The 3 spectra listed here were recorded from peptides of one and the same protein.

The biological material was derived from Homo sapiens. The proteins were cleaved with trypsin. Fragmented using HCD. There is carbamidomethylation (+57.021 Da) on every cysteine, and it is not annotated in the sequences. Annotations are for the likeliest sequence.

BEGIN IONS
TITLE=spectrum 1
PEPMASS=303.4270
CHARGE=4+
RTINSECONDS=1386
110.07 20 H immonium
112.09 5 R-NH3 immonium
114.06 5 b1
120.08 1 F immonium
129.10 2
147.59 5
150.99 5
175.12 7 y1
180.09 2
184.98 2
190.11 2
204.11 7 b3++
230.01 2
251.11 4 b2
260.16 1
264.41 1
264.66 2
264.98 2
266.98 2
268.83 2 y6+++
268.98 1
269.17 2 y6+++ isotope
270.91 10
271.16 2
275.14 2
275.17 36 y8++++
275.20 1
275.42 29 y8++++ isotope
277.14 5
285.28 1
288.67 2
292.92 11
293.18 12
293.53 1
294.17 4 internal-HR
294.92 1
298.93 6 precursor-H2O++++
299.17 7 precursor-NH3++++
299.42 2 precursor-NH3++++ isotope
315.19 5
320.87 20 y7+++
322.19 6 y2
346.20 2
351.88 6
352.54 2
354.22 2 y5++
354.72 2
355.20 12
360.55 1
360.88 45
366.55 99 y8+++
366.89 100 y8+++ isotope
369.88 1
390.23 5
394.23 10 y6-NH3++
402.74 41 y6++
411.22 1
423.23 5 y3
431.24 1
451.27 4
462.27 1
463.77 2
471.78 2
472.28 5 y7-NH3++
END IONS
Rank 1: [+42.0106]-AHRPKRTFR
Estimated confidence: near certain, 98%

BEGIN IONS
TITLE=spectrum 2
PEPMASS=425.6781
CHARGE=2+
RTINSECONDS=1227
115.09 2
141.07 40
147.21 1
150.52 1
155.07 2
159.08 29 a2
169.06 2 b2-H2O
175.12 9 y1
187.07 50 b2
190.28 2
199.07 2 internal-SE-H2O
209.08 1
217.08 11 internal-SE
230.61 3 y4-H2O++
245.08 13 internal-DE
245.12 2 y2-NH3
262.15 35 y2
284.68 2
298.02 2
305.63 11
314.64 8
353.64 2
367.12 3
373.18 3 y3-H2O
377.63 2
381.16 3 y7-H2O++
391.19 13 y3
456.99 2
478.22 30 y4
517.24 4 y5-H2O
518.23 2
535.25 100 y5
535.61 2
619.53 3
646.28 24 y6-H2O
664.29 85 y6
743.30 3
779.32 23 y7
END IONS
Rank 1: ADEGSESR
Estimated confidence: near certain, 99%

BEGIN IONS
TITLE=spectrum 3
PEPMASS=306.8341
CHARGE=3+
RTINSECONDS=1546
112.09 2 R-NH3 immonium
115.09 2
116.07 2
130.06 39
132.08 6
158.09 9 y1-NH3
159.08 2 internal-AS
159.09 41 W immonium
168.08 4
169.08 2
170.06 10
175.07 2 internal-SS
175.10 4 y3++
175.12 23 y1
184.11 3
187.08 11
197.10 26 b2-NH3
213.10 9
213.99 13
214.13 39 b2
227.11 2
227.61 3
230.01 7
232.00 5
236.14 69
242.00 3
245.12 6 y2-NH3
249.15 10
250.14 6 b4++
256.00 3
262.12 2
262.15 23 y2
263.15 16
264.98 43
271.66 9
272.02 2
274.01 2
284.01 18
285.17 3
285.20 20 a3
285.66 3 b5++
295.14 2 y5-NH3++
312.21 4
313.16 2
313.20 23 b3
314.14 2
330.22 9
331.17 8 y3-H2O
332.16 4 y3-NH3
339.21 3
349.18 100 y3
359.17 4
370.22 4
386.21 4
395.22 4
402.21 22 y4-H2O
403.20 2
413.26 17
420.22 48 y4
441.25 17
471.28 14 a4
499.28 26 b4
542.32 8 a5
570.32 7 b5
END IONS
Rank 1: GRVWASSR
Estimated confidence: near certain, 99%

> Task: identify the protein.
Intron Large complex component GCFC2 (GCFC2, P16383).

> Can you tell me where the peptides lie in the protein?
AHRPKRTFR (2-10), GRVWASSR (68-75), ADEGSESR (84-91).

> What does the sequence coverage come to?
The peptides include 25 of the 781 residues of the protein (3%).